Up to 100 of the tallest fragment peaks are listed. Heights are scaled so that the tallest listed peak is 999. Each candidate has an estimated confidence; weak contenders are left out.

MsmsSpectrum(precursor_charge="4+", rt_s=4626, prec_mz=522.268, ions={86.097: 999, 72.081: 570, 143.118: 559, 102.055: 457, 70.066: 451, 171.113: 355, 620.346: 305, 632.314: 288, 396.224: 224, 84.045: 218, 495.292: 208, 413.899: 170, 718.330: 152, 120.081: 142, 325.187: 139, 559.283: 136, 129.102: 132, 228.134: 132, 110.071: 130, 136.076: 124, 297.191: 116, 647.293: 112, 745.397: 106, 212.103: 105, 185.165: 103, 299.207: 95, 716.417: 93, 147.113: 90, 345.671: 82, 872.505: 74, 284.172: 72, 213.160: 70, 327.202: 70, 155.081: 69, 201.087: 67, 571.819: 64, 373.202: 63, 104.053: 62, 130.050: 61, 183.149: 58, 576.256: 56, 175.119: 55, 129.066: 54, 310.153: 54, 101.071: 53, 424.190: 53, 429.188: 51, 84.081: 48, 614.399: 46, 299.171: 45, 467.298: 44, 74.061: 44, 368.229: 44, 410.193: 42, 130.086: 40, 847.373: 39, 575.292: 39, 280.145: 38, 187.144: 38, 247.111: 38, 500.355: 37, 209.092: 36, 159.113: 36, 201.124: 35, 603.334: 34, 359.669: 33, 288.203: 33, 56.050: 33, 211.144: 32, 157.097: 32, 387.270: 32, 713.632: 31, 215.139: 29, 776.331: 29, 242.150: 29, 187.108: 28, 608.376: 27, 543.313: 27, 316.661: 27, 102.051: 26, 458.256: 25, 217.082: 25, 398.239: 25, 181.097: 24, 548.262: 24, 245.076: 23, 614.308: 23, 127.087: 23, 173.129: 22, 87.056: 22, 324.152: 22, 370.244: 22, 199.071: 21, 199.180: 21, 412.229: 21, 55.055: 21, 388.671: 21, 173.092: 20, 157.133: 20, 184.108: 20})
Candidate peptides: {"AGYHFAAEPGGLAVLGYQHK": 0.99}
Modified residues: none | Chemical formula: C97H140N26O26 | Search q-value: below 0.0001 | Protein match: Phosphoglycerate mutase (CNAG_05892, J9VP01) | Residues: 194-213 | Observed mass: 2085.043 Da
Fragment ions: 86.097 imm. L/I, 72.081 imm. V, 143.118 int(GL-CO), 102.055 imm. E, 70.066 imm. P, 171.113 int(GL), 620.346 y12^2, 632.314 y5, 396.224 int(PGGLA), 84.045 imm. E-H2O, 495.292 int(PGGLAV), 413.899 y12^3, 718.330 b7, 120.081 imm. F, 325.187 int(PGGL), 129.102 y1-H2O, 228.134 int(GGL), 110.071 imm. H, 136.076 imm. Y, 647.293 b6, 745.397 y6, 212.103 int(PGG), 185.165 int(VL-CO), 147.113 y1, 284.172 y2, 213.160 int(VL), 155.081 int(PG), 201.087 int(AE), 571.819 y11^2, 373.202 y6^2, 576.256 b5, 129.066 b2, 101.071 a2, 424.190 b8^2, 429.188 b4, 84.081 imm. K-NH3, 299.171 int(GGLA), 74.061 y1^2, 130.086 y1-NH3, 847.373 b8, 575.292 y4, 359.669 b7^2, 242.150 int(GLA), 543.313 y10^2, 316.661 y5^2, 458.256 y8^2, 548.262 a5, 127.087 int(PG-CO), 324.152 b6^2, 412.229 y3, 173.092 int(AE-CO)

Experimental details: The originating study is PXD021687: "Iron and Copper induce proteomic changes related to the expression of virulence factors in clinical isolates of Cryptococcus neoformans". Sample source (organism): Cryptococcus neoformans VNI. Cleaved with trypsin. The instrument in this experiment was Q Exactive HF.